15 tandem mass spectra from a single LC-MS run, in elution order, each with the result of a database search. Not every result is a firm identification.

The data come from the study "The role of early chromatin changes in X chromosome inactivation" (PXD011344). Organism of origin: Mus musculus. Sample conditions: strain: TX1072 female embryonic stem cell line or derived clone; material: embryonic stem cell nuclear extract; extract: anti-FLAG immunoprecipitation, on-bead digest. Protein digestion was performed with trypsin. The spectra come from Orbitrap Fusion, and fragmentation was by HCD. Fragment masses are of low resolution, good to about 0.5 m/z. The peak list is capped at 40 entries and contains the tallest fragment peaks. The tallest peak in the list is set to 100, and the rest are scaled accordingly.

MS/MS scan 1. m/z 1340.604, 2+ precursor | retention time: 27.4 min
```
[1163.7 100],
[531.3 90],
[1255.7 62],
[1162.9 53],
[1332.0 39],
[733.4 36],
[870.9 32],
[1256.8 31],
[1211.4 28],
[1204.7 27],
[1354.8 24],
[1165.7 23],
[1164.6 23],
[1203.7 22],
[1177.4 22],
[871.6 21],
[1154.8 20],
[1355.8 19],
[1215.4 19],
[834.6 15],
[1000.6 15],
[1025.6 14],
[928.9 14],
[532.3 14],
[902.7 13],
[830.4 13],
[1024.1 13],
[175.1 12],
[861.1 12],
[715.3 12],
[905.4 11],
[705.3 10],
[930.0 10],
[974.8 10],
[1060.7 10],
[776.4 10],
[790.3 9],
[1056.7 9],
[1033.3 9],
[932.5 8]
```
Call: GKEESCVPASQETSLGQDTSDPASTR
ID confidence: strong
Elemental formula: C106H174N32O47S
Explained peaks:
m/z 531.3: b5 or y5
m/z 1332.0: prec-H2O++
m/z 733.4: y7 or b7
m/z 834.6: y8
m/z 830.4: b8
m/z 1024.1: y20++
m/z 175.1: y1
m/z 715.3: b7-H2O or y7-H2O
m/z 705.3: a7
m/z 974.8: y19++ or b19++
m/z 932.5: y9-NH3

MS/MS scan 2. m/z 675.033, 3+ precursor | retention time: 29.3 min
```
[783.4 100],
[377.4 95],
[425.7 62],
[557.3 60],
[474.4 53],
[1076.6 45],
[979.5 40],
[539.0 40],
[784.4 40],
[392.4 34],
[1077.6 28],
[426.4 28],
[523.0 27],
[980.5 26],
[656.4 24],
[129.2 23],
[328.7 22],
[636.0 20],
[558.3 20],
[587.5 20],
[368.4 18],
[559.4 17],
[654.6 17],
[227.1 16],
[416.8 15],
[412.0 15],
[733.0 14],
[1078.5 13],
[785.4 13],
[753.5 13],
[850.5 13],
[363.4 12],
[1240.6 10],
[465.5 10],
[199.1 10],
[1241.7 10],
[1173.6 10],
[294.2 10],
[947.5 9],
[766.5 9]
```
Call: LKSTEPPPPPPVPEPANAGK
ID confidence: strong
Elemental formula: C92H147N23O28
Explained peaks:
m/z 783.4: y8
m/z 377.4: b7++
m/z 425.7: b8++
m/z 557.3: y6
m/z 474.4: b9++
m/z 1076.6: y11
m/z 979.5: y10
m/z 539.0: y11++
m/z 784.4: y8 iso1
m/z 392.4: y8++
m/z 1077.6: y11 iso1
m/z 523.0: b10++
m/z 980.5: y10 iso1
m/z 656.4: b6
m/z 328.7: b6++
m/z 636.0: y13++
m/z 558.3: y6 iso1
m/z 587.5: y12++
m/z 733.0: y15++
m/z 753.5: b7
m/z 850.5: b8
m/z 1240.6: b12
m/z 1241.7: b12 iso1
m/z 1173.6: y12
m/z 947.5: b9
m/z 766.5: y8-NH3

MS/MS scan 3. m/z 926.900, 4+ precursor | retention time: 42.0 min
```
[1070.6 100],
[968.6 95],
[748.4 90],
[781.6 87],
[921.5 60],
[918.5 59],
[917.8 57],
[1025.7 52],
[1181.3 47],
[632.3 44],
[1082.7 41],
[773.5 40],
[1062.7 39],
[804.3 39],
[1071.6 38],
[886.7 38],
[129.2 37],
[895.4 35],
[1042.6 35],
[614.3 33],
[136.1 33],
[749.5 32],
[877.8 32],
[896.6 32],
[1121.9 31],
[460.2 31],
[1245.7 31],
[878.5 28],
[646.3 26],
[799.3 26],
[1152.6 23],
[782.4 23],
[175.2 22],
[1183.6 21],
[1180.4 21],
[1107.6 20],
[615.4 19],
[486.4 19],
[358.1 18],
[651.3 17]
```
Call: QGSGSSQPMEVQEGYGFGSDDPYSSAEPHVSGM[Oxidation]KR
ID confidence: weak
Explained peaks:
m/z 1070.6: y20++
m/z 968.6: y18++
m/z 632.3: b7
m/z 136.1: imm. Y
m/z 646.3: y18+++
m/z 175.2: y1
m/z 1180.4: y22++
m/z 486.4: b6-H2O or b10-H2O++
m/z 651.3: y12++

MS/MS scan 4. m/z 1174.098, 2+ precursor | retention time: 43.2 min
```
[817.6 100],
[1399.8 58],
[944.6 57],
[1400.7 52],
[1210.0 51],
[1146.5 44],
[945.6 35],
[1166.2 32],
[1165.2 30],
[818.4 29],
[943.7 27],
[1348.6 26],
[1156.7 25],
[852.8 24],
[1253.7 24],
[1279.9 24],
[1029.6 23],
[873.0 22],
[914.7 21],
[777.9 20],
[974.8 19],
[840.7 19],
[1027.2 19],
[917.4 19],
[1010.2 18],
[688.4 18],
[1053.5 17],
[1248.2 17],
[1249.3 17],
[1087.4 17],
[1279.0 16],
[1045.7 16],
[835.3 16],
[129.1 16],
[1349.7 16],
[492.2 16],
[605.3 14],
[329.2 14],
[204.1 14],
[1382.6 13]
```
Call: AQEYLETLPSGEHSGVNKFLK
ID confidence: strong
Elemental formula: C105H163N27O34
Explained peaks:
m/z 1399.8: y13
m/z 1400.7: y13 iso1
m/z 1165.2: prec-H2O++
m/z 1029.6: y9
m/z 1010.2: y18++
m/z 1045.7: b9
m/z 835.3: b7
m/z 129.1: y1-H2O
m/z 492.2: b4
m/z 605.3: b5
m/z 329.2: b3
m/z 1382.6: y13-NH3

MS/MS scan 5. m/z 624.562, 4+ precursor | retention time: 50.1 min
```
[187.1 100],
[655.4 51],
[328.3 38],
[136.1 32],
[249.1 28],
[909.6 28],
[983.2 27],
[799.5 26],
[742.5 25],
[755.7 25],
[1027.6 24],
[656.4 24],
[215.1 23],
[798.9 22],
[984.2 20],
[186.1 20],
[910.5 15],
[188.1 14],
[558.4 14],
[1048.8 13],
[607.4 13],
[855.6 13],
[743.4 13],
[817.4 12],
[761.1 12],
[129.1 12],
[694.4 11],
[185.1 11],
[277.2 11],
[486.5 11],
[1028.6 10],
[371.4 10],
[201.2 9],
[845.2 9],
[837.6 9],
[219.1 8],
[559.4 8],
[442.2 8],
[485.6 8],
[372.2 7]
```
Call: TIANMFGSCEKETVELSPTGRPK
ID confidence: very strong
Elemental formula: C106H175N29O36S2
Explained peaks:
m/z 187.1: a2
m/z 655.4: y6
m/z 328.3: y6++
m/z 909.6: y17++
m/z 983.2: y18++
m/z 742.5: y7
m/z 215.1: b2
m/z 798.9: y22+++
m/z 558.4: y5
m/z 1048.8: y19++ or b20++
m/z 855.6: y8
m/z 743.4: y7 iso1
m/z 761.1: y21+++
m/z 129.1: y1-H2O
m/z 837.6: y15++ or y8-H2O

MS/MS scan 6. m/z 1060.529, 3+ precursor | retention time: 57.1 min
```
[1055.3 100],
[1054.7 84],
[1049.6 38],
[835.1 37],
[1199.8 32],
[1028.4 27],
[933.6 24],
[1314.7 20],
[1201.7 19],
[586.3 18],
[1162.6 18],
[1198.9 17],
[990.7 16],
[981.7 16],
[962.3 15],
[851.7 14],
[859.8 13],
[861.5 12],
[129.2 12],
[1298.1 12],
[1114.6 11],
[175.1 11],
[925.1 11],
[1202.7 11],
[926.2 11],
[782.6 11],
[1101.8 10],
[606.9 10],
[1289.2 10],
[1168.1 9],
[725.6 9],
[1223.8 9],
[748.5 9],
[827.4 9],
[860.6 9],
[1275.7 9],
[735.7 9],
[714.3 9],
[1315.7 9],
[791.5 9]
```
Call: QLQEAHRDFGPSSQHFLSTSVQLPWQR
ID confidence: strong
Elemental formula: C141H211N43O42
Explained peaks:
m/z 1054.7: prec-H2O+++
m/z 1028.4: y18++
m/z 933.6: b16++
m/z 1314.7: y11
m/z 1201.7: y10
m/z 586.3: y4
m/z 1298.1: b23++
m/z 1114.6: y9
m/z 175.1: y1
m/z 1202.7: y10 iso1
m/z 782.6: b14-H2O++
m/z 1101.8: y19++
m/z 1168.1: b21-H2O++
m/z 827.4: y6
m/z 1315.7: y11 iso1
m/z 791.5: b14++

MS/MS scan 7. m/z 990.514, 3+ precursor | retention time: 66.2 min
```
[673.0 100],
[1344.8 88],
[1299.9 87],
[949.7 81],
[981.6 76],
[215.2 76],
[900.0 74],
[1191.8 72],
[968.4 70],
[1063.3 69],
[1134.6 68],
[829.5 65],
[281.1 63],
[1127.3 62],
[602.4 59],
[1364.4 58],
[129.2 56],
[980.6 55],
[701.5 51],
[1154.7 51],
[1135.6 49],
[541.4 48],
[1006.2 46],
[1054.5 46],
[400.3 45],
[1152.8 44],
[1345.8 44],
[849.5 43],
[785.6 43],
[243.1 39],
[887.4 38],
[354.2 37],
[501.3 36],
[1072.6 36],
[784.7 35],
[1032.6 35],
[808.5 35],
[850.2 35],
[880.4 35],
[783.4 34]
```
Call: EIESEEQNLVTKGPAPLGTFQVTTPQR
ID confidence: very strong
Elemental formula: C129H209N35O45
Explained peaks:
m/z 673.0: y12++
m/z 1344.8: y12
m/z 1299.9: y24++
m/z 949.7: y18++
m/z 215.2: a2
m/z 900.0: y17++
m/z 1191.8: y22++
m/z 1063.3: y20++
m/z 1134.6: y10
m/z 829.5: y7
m/z 1127.3: y21++
m/z 602.4: y5
m/z 1364.4: y25++
m/z 701.5: y6
m/z 1135.6: y10 iso1
m/z 1006.2: y19++
m/z 1054.5: b9-H2O
m/z 400.3: y3
m/z 1345.8: y12 iso1
m/z 849.5: y16++
m/z 785.6: y15++
m/z 243.1: b2
m/z 354.2: b3-H2O
m/z 501.3: y4
m/z 1072.6: b9

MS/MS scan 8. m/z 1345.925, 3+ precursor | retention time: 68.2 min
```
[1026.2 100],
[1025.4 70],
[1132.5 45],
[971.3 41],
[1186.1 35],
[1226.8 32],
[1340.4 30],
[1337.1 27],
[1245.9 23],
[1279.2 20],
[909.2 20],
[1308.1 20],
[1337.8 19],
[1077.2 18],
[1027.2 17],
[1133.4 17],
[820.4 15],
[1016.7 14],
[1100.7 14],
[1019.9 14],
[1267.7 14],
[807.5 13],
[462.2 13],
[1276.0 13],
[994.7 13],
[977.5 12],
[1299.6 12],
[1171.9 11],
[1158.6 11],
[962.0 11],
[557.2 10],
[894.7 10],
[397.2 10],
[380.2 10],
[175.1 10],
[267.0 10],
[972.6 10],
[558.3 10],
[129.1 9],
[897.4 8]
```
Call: LSTGPALDSEYSEEFQEDDTQSEKEQDAVETDAMIK
ID confidence: weak
Explained peaks:
m/z 971.3: b10
m/z 1226.8: y32+++
m/z 1279.2: y22++
m/z 1077.2: y19++
m/z 1019.9: y18++
m/z 807.5: y7
m/z 462.2: y4
m/z 977.5: y9
m/z 1171.9: b21++
m/z 962.0: y17++ or y25-H2O+++
m/z 129.1: y1-H2O

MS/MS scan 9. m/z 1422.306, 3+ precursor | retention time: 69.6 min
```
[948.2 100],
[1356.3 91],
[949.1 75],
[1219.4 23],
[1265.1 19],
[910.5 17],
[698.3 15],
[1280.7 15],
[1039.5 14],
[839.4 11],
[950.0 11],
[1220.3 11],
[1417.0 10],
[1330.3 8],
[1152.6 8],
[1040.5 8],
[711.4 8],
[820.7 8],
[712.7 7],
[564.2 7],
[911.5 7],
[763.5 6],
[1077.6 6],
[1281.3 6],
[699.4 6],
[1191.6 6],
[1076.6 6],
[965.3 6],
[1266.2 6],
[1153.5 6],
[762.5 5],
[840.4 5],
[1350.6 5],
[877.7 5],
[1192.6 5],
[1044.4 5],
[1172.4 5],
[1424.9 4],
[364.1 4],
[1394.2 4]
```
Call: SLPEHFQAEPYGLEDDTRSLAADDEGGPDLEPDYSTATR
ID confidence: strong
Elemental formula: C182H270N48O71
Explained peaks:
m/z 1219.4: y23++
m/z 910.5: y8 or b8
m/z 698.3: y6
m/z 1039.5: y9 or b9
m/z 839.4: b7
m/z 1152.6: y10
m/z 711.4: b6
m/z 564.2: b5
m/z 699.4: y6 iso1
m/z 1153.5: y10 iso1
m/z 840.4: b7 iso1
m/z 1394.2: b25++

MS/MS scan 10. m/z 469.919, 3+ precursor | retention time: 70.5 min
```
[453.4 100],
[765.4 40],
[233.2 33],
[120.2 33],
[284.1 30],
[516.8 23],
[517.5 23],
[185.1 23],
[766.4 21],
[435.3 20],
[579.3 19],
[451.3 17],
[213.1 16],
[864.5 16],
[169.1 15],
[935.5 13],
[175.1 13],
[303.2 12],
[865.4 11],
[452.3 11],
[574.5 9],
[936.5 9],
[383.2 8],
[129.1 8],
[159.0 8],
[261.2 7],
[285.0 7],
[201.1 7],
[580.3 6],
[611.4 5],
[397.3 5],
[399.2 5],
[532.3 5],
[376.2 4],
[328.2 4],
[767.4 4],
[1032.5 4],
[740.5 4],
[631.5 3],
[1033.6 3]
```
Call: FLDPAVWFEKR
ID confidence: very strong
Elemental formula: C69H98N16O16
Explained peaks:
m/z 765.4: y5
m/z 233.2: a2
m/z 120.2: imm. F
m/z 516.8: y8++
m/z 766.4: y5 iso1
m/z 579.3: y4
m/z 864.5: y6
m/z 935.5: y7
m/z 175.1: y1
m/z 303.2: y2
m/z 865.4: y6 iso1
m/z 574.5: y9++
m/z 936.5: y7 iso1
m/z 383.2: y5++ or y9+++
m/z 159.0: imm. W
m/z 261.2: b2
m/z 580.3: y4 iso1
m/z 376.2: b3
m/z 1032.5: y8
m/z 1033.6: y8 iso1

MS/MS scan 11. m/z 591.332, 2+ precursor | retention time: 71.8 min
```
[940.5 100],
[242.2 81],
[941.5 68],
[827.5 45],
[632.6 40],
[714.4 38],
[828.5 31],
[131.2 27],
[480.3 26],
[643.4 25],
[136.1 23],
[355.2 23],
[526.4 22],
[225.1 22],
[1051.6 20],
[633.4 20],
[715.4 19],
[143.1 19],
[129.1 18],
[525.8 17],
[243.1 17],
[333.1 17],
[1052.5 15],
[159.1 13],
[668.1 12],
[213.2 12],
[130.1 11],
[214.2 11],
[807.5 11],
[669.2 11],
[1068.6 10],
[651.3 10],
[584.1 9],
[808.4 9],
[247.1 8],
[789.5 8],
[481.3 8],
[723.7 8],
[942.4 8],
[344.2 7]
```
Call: IQLLAYFGEK
ID confidence: very strong
Elemental formula: C57H88N12O15
Explained peaks:
m/z 940.5: y8
m/z 242.2: b2
m/z 941.5: y8 iso1
m/z 827.5: y7
m/z 714.4: y6
m/z 828.5: y7 iso1
m/z 480.3: y4
m/z 643.4: y5
m/z 136.1: imm. Y
m/z 355.2: b3
m/z 225.1: b2-NH3
m/z 1051.6: y9-NH3
m/z 715.4: y6 iso1
m/z 129.1: y1-H2O
m/z 333.1: y3
m/z 1052.5: y9-NH3 iso1
m/z 1068.6: y9
m/z 481.3: y4 iso1

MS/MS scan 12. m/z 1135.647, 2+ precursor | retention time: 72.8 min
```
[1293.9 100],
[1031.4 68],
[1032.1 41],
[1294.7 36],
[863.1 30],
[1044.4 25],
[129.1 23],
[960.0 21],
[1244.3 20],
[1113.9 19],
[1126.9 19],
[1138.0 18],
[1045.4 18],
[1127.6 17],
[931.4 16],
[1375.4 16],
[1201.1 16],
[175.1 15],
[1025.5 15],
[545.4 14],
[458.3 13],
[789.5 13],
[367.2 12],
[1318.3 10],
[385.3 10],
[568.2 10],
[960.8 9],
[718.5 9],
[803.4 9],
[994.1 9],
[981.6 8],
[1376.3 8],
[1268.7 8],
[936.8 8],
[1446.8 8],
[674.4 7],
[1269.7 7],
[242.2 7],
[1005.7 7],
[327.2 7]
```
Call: LFTTVRPLIQVQLSEEQIR
ID confidence: strong
Elemental formula: C102H172N28O30
Explained peaks:
m/z 1126.9: prec-H2O++
m/z 1127.6: prec-NH3++
m/z 175.1: y1
m/z 545.4: y4
m/z 718.5: b6
m/z 1268.7: b11
m/z 674.4: y5
m/z 1269.7: b11 iso1
m/z 1005.7: y17++

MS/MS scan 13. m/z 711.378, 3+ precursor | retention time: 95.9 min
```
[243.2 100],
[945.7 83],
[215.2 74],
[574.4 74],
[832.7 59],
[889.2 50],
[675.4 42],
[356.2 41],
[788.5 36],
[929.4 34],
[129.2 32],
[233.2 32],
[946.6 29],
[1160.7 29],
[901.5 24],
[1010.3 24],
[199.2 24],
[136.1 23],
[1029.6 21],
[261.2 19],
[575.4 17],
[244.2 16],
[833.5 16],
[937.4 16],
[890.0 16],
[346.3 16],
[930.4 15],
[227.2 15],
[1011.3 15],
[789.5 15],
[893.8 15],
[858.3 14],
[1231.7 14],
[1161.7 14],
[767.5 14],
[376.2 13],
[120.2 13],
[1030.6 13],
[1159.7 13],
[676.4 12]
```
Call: LELIMDEMKQILTPMAQK
ID confidence: very strong
Elemental formula: C93H162N22O28S3
Explained peaks:
m/z 243.2: b2
m/z 945.7: y16++
m/z 215.2: a2
m/z 574.4: y5
m/z 832.7: y14++
m/z 889.2: y15++
m/z 675.4: y6
m/z 356.2: b3
m/z 788.5: y7
m/z 929.4: b16++
m/z 129.2: y1-H2O
m/z 901.5: y8
m/z 1010.3: y17++
m/z 1029.6: y9
m/z 575.4: y5 iso1
m/z 346.3: y3
m/z 789.5: y7 iso1
m/z 1231.7: b10
m/z 1030.6: y9 iso1
m/z 676.4: y6 iso1

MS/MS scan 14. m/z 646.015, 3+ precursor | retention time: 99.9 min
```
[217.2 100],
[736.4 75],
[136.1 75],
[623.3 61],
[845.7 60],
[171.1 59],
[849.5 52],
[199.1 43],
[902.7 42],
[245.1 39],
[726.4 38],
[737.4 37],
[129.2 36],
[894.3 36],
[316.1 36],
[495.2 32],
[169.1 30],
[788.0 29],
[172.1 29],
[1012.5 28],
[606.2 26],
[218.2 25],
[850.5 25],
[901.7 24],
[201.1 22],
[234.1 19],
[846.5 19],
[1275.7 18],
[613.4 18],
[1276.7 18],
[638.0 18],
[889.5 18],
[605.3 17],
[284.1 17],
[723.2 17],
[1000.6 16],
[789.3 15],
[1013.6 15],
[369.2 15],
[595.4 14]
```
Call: VVPVSLSELYLLQCNMK
ID confidence: strong
Elemental formula: C87H146N20O25S2
Explained peaks:
m/z 736.4: y6
m/z 136.1: imm. Y
m/z 623.3: y5
m/z 171.1: a2
m/z 849.5: y7
m/z 199.1: b2
m/z 737.4: y6 iso1
m/z 129.2: y1-H2O
m/z 495.2: y4
m/z 1012.5: y8
m/z 606.2: y5-NH3
m/z 850.5: y7 iso1
m/z 605.3: y5-H2O
m/z 1013.6: y8 iso1
m/z 595.4: b6

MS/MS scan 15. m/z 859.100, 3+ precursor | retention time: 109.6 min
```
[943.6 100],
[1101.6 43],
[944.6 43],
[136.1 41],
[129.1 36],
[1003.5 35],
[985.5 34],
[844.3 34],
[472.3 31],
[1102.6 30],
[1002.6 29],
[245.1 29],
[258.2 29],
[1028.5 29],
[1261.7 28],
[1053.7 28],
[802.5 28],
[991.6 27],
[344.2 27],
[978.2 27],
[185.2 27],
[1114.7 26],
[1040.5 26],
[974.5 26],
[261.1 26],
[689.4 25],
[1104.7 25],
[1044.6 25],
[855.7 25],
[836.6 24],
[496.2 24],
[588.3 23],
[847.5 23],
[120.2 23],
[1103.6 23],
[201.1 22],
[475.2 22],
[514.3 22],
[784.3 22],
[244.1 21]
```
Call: QWSEGQQFLLEQGTPGDILGMLK
ID confidence: strong
Elemental formula: C115H179N29O36S
Explained peaks:
m/z 943.6: y9
m/z 1101.6: y11
m/z 944.6: y9 iso1
m/z 129.1: y1-H2O
m/z 844.3: b7
m/z 472.3: y9++
m/z 1102.6: y11 iso1
m/z 991.6: b8
m/z 974.5: b8-NH3
m/z 1104.7: b9
m/z 1044.6: y10
m/z 496.2: b8++
m/z 588.3: b5
m/z 120.2: imm. F
m/z 514.3: b4-NH3